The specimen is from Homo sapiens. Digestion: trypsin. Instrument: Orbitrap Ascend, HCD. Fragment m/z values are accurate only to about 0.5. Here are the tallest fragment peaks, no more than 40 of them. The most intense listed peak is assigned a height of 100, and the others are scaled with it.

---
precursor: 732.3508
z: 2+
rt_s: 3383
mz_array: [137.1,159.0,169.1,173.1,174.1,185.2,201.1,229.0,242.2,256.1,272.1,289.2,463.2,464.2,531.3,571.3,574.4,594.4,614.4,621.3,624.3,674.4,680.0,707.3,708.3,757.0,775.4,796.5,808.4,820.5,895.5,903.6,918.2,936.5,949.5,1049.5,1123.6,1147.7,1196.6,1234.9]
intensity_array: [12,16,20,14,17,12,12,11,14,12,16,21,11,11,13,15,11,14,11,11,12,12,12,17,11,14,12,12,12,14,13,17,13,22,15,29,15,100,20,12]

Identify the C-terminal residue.
Arginine, symbol R.

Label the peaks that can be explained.
169.1 = b2, 185.2 = y1, 242.2 = y2, 808.4 = y7, 936.5 = y8, 1049.5 = y9, 1147.7 = b10-H2O, 1196.6 = y10

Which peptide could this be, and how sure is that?
APVFLQFC[+57.0215]DSGGR[+10.0083] [99%]

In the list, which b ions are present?
b2.

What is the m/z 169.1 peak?
The identity of the m/z 169.1 peak is b2: the first 2 residues (AP), charge 1+.